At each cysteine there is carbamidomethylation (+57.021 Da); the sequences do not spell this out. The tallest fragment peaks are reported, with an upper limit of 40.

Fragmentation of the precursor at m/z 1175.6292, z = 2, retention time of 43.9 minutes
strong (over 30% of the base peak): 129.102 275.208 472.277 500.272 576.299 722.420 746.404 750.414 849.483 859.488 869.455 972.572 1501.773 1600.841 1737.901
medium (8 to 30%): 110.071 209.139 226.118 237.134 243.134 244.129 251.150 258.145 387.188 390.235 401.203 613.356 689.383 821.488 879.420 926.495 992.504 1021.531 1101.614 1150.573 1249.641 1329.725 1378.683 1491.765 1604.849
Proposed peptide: IETGVIHVGDEVELLGLGEDKK 99%
PTMs: none | Share of listed intensity explained: 94% | Backbone bonds with an ion: 16 of 21 | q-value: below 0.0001 | Taxon: Prevotella intermedia | Neutral mass: 2349.244 Da
Marked peaks: 275.208 [y2], 390.235 [y3], 576.299 [y5], 689.383 [y6], 746.404 [y7], 859.488 [y8], 972.572 [y9], 1101.614 [y10], 1329.725 [y12], 1501.773 [y14], 1600.841 [y15], 1737.901 [y16], 869.455 [y16²⁺], 243.134 [b2], 401.203 [b4], 500.272 [b5], 613.356 [b6], 750.414 [b7], 849.483 [b8], 1021.531 [b10], 1150.573 [b11], 1249.641 [b12], 1378.683 [b13], 1491.765 [b14], 1604.849 [b15], 129.102 [y1-H2O], 472.277 [a5], 722.420 [a7], 821.488 [a8], 209.139 [int(HV-CO)], 237.134 [int(HV)], 244.129 [int(DK)], 251.150 [int(IH)], 258.145 [int(TGV)], 387.188 [int(ETGV)], 110.071 [H immonium]

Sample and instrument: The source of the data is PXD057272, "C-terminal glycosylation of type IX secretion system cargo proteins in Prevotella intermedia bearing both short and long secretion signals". The sample analysed here came from Prevotella intermedia ATCC 25611 = DSM 20706. Anaerobic culture 24 h; membrane, vesicle and culture fluid fractions; partial TFMS deglycosylation; SDS-PAGE into 12 gel segments, in-gel trypsin digestion; nanoLC-MS/MS on Orbitrap Fusion Lumos with FAIMS (-25/-45 V), HCD and targeted CID. Experimental condition: strain: ATCC 25611; medium: brain-heart infusion and tryptic soy broth with hemin, vitamin K and cysteine; time: 24 h growth. The protein sample was treated with trypsin for digestion. Tandem mass spectra were obtained on Orbitrap Fusion Lumos.